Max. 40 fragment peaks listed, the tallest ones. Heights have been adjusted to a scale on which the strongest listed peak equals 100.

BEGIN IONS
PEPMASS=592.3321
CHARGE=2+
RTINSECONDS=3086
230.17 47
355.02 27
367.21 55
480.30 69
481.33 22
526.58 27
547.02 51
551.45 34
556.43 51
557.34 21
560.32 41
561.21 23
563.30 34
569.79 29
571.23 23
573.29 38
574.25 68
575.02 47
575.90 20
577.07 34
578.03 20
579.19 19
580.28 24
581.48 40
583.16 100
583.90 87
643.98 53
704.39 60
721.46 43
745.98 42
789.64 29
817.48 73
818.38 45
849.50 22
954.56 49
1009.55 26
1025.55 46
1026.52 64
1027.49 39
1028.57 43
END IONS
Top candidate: (+229.16)-HLLQQC(+57.02)R
Certainty: 98%
Modifications: a TMT 6/10/11-plex tag on the N-terminus and carbamidomethylation on C6
Elemental formula: C47[13C]4H87N16[15N]O13S
Precursor mass error: +0.2 ppm
From protein: Serine/threonine-protein phosphatase 6 regulatory subunit 1 (PPP6R1, Q9UPN7)
Protein positions: 432-438
Species: Homo sapiens
Observed mass: 1182.650 Da
Order not shown by the fragments: L3-Q4
Peak annotations: 367.21 is b_1, 480.30 is b_2, 481.33 is b_2 isotope, 583.16 is parent-H2O++, 704.39 is y_5, 721.46 is b_4, 817.48 is y_6, 818.38 is y_6 isotope, 849.50 is b_5, 1009.55 is b_6

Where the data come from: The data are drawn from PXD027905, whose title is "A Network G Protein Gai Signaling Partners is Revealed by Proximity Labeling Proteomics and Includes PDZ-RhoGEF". Sample source (organism): Homo sapiens. The peptides come from proteins digested with trypsin. Mass spectrometer Orbitrap Fusion, fragmentation CID. Low-resolution MS/MS; allow 0.5 m/z on fragment masses.